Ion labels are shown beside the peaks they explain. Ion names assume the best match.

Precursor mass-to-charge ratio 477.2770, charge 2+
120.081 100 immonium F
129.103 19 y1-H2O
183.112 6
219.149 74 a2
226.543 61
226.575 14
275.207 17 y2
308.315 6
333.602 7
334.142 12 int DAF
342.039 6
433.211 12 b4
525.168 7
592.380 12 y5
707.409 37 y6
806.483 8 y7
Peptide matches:
1. FVDAFVKK [high, 99%]
Chemical formula: C47H72N10O11
Mass error: +1.3 ppm
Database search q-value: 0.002
Protein match: ABC transporter substrate-binding protein (NA23_07540, A0AAI8CMT4)
Protein positions: 280-287
Organism: Fervidobacterium islandicum
Neutral mass: 952.539 Da
Residues the ladder does not order: F5-V6

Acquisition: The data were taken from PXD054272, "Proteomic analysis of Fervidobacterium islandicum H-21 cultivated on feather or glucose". Material from Fervidobacterium islandicum was analysed. The study asks which enzymes the thermophilic anaerobe Fervidobacterium islandicum H-21 uses to degrade feather keratin. Cells were grown with chicken feather or glucose as sole carbon source, and the cellular proteome and exoproteome were compared by label-free shotgun proteomics. Sample conditions: strain: H-21; genome: CP126499. The proteins had been digested by trypsin. Acquisition was done on Orbitrap Exploris 480.